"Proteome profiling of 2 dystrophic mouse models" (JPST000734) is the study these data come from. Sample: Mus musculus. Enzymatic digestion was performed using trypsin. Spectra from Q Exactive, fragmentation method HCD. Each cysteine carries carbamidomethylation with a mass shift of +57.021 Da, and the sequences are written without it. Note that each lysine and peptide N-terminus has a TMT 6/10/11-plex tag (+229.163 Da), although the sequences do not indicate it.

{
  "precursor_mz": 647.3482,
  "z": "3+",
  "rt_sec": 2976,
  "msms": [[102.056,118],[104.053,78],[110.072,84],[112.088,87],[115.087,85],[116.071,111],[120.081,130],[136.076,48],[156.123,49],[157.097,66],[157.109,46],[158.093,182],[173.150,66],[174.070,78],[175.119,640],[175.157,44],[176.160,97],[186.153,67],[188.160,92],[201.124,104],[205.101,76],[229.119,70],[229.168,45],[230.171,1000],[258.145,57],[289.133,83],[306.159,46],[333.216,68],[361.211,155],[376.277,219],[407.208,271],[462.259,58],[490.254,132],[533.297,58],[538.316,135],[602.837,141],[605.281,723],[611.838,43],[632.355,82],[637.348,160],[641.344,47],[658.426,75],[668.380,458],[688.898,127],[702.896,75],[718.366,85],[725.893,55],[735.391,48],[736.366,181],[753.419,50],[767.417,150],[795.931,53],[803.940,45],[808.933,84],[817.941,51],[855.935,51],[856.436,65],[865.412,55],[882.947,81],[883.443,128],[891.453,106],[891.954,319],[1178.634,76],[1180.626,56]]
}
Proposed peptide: MEDIKESIETMR (almost certain)
PTMs: only the fixed ones
Chemical formula: C76[13C]8H144N18[15N]2O27S2
Monoisotopic mass: 1939.0160 Da
Bond coverage: 10 of 11
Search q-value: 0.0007
Source protein: Transmembrane emp24 domain-containing protein 1 (Tmed1, Q3V009)
Precursor neutral mass: 1939.023 Da
Residues whose order the peaks leave open: S7-I8
Peak labels: 175.119 -> y(1); 306.159 -> y(2); 407.208 -> y(3); 736.366 -> y(6); 865.412 -> y(7); 611.838 -> y(8)(2+); 668.380 -> y(9)(2+); 725.893 -> y(10)(2+); 361.211 -> b(1); 490.254 -> b(2); 605.281 -> b(3); 718.366 -> b(4); 538.316 -> b(5)(2+); 602.837 -> b(6)(2+); 702.896 -> b(8)(2+); 767.417 -> b(9)(2+); 817.941 -> b(10)(2+); 157.109 -> y(1)-H2O; 158.093 -> y(1)-NH3; 289.133 -> y(2)-NH3; 637.348 -> b(7)-H2O(2+); 808.933 -> b(10)-H2O(2+); 333.216 -> a(1); 462.259 -> a(2); 641.344 -> p-H2O(3+); 201.124 -> internal-SI; 229.119 -> internal-DI; 102.056 -> E immonium; 104.053 -> M immonium; 112.088 -> R-NH3 immonium; 230.171 -> intact tag